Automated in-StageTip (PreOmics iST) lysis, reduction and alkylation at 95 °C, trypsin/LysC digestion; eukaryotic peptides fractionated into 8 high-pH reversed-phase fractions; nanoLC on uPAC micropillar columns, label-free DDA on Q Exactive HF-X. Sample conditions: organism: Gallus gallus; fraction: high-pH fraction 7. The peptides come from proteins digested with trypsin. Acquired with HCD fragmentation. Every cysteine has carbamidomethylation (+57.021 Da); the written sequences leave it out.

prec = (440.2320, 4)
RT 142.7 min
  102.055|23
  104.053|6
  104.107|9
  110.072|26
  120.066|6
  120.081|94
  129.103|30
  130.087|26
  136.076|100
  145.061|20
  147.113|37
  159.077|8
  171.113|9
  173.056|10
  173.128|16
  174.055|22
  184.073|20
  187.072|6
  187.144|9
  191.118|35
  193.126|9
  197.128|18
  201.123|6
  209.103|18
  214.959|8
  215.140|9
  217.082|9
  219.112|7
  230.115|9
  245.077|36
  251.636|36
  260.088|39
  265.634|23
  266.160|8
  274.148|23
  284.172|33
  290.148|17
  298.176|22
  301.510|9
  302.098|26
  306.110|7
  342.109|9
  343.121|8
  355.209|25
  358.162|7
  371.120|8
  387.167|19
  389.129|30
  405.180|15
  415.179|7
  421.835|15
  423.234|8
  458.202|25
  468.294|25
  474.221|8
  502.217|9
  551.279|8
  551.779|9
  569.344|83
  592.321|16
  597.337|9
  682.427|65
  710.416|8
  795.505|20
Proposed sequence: VW(+3.99)DAVSGDELITLAHK - 90%
Chemical formula: C78H124N20O26 | Monoisotopic mass: 1756.8996 Da | Backbone bonds with an ion: 10 of 15 | Protein match: Serine-threonine kinase receptor-associated protein (STRAP, Q5ZL33) | Location: 85-100 | Species: Gallus gallus | Measured neutral mass: 1756.899 Da
Assignments: 102.055 = immonium E, 110.072 = immonium H, 129.103 = y1-H2O+, 130.087 = y1-NH3+, 147.113 = y1+, 260.088 = internal SGD, 266.160 = y2-H2O+, 284.172 = y2+, 290.148 = b2+, 302.098 = internal GDE, 355.209 = y3+, 358.162 = internal DEL, 387.167 = b3-H2O+, 389.129 = internal SGDE, 405.180 = b3+, 423.234 = internal TLAH, 458.202 = b4-H2O+, 468.294 = y4+, 569.344 = y5+, 592.321 = y11++, 682.427 = y6+, 795.505 = y7+